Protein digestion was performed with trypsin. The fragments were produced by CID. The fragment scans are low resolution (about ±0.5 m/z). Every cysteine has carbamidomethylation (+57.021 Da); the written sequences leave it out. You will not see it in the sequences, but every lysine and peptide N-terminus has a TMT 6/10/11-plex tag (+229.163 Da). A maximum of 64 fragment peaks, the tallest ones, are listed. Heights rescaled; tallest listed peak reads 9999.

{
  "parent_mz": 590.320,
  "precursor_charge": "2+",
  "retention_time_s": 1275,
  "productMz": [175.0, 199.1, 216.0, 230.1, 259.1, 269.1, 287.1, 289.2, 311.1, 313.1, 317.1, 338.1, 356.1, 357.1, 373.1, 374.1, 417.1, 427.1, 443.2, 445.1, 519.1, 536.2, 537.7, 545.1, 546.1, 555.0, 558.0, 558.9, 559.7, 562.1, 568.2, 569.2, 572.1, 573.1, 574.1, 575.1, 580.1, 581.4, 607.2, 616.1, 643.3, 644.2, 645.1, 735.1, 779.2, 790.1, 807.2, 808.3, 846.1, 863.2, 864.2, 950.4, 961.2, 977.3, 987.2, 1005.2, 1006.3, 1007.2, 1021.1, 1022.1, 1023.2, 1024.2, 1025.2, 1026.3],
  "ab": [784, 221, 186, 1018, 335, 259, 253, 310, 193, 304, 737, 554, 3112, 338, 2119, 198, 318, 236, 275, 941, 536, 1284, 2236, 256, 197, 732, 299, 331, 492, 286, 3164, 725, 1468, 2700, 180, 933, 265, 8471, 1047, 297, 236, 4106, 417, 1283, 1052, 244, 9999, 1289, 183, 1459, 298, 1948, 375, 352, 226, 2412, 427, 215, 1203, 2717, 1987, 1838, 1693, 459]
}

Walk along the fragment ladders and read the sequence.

The neutral mass calculated from the precursor m/z 590.320 and charge 2+ is 1178.625 Da.

y series, read from the C-terminus, beginning at water plus a proton (19.018):
y1 175.0: +156.0 = R
y3 373.1: +198.1 = a gap that fits P + T, or V + V (order open)
y4 536.2: +163.1 = Y
y5 607.2: +71.0 = A
y6 735.1: +127.9 = Q
y7 863.2: +128.1 = Q
Whole peptide (MH+) minus the last y ion: 316.4 = S with the terminal +229.16

Series: b; read from: N-terminus; start: a proton (1.007):
b1 317.1: +316.1 = S with the terminal +229.16
b2 445.1: +128.0 = Q
b3 573.1: +128.0 = Q
b4 644.2: +71.1 = A
b5 807.2: +163.0 = Y
b7 1005.2: +198.0 = a gap that fits P + T, or V + V (order open)
From the final b ion to the whole peptide (MH+ minus water): 156.4 = R

What the steps support is SQQAY(198.0 Da)R; they leave the rest open.

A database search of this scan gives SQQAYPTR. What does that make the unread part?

The gap of 198.0 is PT, calculated 198.100.
Peptide mass: 1178.625 Da (calculated).

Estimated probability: 0.99
Labelled peaks: y1 (175.0), a1 (289.2), b1 (317.1), y3 (373.1), y3 iso1 (374.1), a2 (417.1), b2-H2O (427.1), b2 (445.1), y4-NH3 (519.1), y4 (536.2), a3 (545.1), b3 (573.1), b3 iso1 (574.1), p-H2O^2 (581.4), y5 (607.2), a4 (616.1), b4 (644.2), b4 iso1 (645.1), y6 (735.1), a5 (779.2), b5-NH3 (790.1), b5 (807.2), b5 iso1 (808.3), y7 (863.2), y7 iso1 (864.2), a7 (977.3), b7 (1005.2), b7 iso1 (1006.3)